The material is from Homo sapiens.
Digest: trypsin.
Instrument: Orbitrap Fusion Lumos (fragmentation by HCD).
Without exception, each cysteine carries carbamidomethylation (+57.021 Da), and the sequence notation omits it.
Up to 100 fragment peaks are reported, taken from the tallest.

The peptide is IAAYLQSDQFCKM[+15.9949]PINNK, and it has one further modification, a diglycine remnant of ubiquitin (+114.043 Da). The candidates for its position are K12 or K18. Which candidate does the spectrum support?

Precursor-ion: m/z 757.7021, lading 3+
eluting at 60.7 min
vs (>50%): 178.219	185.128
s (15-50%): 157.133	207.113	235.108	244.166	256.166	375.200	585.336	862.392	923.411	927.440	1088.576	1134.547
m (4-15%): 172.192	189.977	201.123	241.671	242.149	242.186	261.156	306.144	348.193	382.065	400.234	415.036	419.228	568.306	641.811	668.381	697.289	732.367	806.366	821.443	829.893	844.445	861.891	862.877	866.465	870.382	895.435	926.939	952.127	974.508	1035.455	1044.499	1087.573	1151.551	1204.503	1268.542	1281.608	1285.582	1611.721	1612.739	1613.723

IAAYLQSDQFCK[+114.0429]M[+15.9949]PINNK, modified at K12. K12 accounts for y5 at 585.336 and y6 at 732.367, which K18 cannot do.

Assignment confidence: confident
Annotation: {"y2": 261.156, "y3": 375.200, "y5": 585.336, "y6": 732.367, "y7": 974.508, "y8": 1134.547, "y9": 1281.608, "y12": 1611.721, "y12++": 806.366, "y14++": 926.939, "b2": 185.128, "b3": 256.166, "b4": 419.228, "y5-NH3": 568.306, "y13-NH3++": 861.891, "a2": 157.133, "internal-AY-CO": 207.113, "internal-AY": 235.108, "internal-LQ": 242.149, "internal-AAY": 306.144, "internal-AYL": 348.193, "y13-NH3++ isotope": 862.392, "y14++ isotope": 927.440}